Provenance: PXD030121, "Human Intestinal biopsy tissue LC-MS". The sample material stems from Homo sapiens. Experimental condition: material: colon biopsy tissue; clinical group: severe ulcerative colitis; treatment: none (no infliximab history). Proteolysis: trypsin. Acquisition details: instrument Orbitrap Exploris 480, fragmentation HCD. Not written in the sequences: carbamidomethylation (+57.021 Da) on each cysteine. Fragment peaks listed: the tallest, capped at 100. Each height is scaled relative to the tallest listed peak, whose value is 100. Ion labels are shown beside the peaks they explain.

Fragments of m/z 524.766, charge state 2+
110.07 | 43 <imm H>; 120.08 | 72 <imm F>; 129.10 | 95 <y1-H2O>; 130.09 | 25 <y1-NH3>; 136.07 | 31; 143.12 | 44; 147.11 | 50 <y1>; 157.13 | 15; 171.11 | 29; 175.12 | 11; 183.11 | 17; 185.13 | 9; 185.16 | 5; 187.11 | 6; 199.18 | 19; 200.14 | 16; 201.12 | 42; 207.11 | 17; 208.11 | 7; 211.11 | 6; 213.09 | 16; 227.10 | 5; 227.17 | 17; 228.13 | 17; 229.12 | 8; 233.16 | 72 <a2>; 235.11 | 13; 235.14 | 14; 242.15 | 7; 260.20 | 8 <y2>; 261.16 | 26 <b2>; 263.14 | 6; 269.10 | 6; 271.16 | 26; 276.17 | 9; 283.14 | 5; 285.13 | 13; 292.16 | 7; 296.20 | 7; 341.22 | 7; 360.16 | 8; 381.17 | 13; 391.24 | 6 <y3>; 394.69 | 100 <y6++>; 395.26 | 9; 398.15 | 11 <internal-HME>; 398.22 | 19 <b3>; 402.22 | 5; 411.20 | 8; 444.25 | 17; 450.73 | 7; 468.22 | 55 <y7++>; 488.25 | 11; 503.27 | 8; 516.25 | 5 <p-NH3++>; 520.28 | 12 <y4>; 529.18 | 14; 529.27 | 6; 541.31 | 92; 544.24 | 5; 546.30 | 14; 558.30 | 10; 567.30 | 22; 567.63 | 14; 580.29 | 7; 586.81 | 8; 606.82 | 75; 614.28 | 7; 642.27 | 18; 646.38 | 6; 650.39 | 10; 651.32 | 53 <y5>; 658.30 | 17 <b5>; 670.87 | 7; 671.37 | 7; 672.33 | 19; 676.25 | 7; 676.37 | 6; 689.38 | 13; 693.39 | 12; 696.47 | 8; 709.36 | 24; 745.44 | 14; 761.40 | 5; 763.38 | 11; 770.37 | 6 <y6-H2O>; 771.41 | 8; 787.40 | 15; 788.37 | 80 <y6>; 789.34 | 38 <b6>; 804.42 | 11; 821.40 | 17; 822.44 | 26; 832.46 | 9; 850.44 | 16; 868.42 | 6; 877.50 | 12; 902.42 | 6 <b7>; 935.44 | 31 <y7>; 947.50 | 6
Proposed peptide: IFHMEMLK
Reliability: 99%
Modified residues: none; Calculated monoisotopic mass: 1047.5245 Da; Explained intensity: 43%; Observed mass: 1047.517 Da; Termini: one end was not made by the enzyme